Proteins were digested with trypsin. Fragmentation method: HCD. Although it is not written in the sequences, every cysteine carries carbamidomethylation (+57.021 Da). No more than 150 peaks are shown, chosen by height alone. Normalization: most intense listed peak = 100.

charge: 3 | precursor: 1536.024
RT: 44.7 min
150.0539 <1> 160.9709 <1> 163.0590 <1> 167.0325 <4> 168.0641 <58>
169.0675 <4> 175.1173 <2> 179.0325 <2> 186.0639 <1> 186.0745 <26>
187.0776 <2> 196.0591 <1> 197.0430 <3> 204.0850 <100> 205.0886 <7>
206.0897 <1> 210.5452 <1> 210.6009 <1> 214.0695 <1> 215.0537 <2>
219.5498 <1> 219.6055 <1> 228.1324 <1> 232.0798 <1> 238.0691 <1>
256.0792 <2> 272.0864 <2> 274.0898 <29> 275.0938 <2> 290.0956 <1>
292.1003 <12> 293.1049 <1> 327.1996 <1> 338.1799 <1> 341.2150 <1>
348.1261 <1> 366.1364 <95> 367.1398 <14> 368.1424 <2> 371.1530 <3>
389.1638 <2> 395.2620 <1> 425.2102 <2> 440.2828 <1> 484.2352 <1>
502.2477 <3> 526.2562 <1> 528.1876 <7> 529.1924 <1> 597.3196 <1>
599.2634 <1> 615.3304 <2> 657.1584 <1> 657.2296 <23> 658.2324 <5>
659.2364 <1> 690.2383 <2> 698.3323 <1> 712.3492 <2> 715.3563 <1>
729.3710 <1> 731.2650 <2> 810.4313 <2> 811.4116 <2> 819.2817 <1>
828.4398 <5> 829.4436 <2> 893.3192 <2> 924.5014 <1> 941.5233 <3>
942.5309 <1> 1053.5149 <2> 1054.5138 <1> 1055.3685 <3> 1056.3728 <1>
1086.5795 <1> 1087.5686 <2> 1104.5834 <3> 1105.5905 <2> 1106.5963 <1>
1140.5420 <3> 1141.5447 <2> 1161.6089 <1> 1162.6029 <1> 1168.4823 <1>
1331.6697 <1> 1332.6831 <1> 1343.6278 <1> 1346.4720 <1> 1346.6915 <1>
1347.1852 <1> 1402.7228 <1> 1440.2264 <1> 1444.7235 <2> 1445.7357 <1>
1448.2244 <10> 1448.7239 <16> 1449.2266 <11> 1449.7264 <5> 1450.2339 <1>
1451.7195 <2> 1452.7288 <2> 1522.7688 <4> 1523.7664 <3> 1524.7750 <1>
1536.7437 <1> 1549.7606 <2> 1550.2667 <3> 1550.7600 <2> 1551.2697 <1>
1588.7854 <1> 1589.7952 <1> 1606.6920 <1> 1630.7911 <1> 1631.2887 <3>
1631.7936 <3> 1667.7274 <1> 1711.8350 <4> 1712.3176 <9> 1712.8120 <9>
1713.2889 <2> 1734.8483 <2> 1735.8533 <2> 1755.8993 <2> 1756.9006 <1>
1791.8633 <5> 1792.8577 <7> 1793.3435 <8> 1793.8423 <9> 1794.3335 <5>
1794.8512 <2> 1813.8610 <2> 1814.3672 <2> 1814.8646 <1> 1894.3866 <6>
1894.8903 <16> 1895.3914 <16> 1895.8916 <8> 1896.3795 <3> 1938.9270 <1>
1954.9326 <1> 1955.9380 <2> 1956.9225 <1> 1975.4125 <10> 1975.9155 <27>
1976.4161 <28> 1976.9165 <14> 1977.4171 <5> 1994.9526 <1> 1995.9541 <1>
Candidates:
1. SDSVILNVLYGPDAPTISPLN[Glycan:HexNAc4Hex5NeuAc1]TSYR 90%
Modified residues: an N-glycan of composition HexNAc4Hex5NeuAc1 on N21 | Elemental formula: C193H309N35O93 | Calculated monoisotopic mass: 4605.0526 Da | Intensity explained: 64% | Backbone bonds with an ion: 15 of 24 | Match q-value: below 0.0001 | Observed mass: 4605.050 Da | Order not shown by the fragments: S1-S3, P12-A14, P15-I17, S18-N21
Assigned peaks: 168.0641 [HexNAc-2H2O] | 169.0675 [HexNAc-2H2O M+1] | 175.1173 [y1] | 186.0745 [HexNAc-H2O] | 187.0776 [HexNAc-H2O M+1] | 204.0850 [HexNAc] | 205.0886 [HexNAc M+1] | 206.0897 [HexNAc M+2] | 228.1324 [internal LN] | 272.0864 [b3-18] | 274.0898 [NeuAc-H2O] | 275.0938 [NeuAc-H2O M+1] | 290.0956 [b3] | 292.1003 [NeuAc] | 293.1049 [NeuAc M+1] | 327.1996 [internal LNV] | 338.1799 [y2] | 341.2150 [internal ILN] | 366.1364 [HexHexNAc] | 367.1398 [HexHexNAc M+1] | 368.1424 [HexHexNAc M+2] | 371.1530 [b4-18] | 389.1638 [b4] | 425.2102 [y3] | 440.2828 [internal VILN] | 484.2352 [b5-18] | 502.2477 [b5] | 526.2562 [y4] | 528.1876 [Hex2HexNAc] | 529.1924 [Hex2HexNAc M+1] | 597.3196 [b6-18] | 615.3304 [b6] | 657.2296 [HexHexNAcNeuAc] | 658.2324 [HexHexNAcNeuAc M+1] | 659.2364 [HexHexNAcNeuAc M+2] | 712.3492 [b7-17] | 729.3710 [b7] | 810.4313 [b8-18] | 811.4116 [b8-17] | 828.4398 [b8] | 829.4436 [b8 M+1] | 924.5014 [b9-17] | 941.5233 [b9] | 942.5309 [b9 M+1] | 1087.5686 [b10-17] | 1104.5834 [b10] | 1105.5905 [b10 M+1] | 1106.5963 [b10 M+2] | 1161.6089 [b11] | 1162.6029 [b11 M+1] | 1444.7235 [b14] | 1445.7357 [b14 M+1] | 1448.2244 [Y1^2+] | 1448.7239 [Y1^2+ M+1] | 1449.2266 [Y1^2+ M+2] | 1449.7264 [Y1^2+ M+3] | 1549.7606 [Y2^2+] | 1550.2667 [Y2^2+ M+1] | 1550.7600 [Y2^2+ M+2] | 1551.2697 [Y2^2+ M+3] | 1588.7854 [y15] | 1589.7952 [y15 M+1] | 1755.8993 [b17] | 1756.9006 [b17 M+1] | 1792.8577 [Y5^2+]